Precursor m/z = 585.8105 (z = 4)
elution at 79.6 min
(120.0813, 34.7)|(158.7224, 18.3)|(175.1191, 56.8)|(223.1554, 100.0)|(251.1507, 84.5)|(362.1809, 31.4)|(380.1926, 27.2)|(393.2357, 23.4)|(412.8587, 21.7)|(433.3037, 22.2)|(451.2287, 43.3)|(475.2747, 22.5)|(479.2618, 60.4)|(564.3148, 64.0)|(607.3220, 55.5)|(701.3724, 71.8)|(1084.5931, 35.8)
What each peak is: 120.08 (immonium F) | 175.12 (y_1) | 223.16 (a_2) | 251.15 (b_2) | 362.18 (b_3-H2O) | 380.19 (b_3) | 451.23 (y_3) | 479.26 (b_4) | 564.31 (y_4) | 607.32 (b_5) | 701.37 (y_5) | 1084.59 (y_9)
Likeliest peptide: HIEVQLLGDNHGNVIHLFER
Assignment confidence: strong, 90%
Mods: none
Elemental formula: C104H162N32O30
Error: -0.2 ppm
Backbone bonds with an ion: 9 of 19
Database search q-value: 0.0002
Protein match: Pyruvate carboxylase (KXV57_001557, A0A8H4IDC9)
Residues: 251-270
Measured neutral mass: 2339.213 Da

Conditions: The sample was obtained from Aspergillus fumigatus CEA10. Recorded for this sample: strain: CEA10; extract: SDS buffer extract. Digestion: trypsin. The spectra were recorded on Q Exactive HF.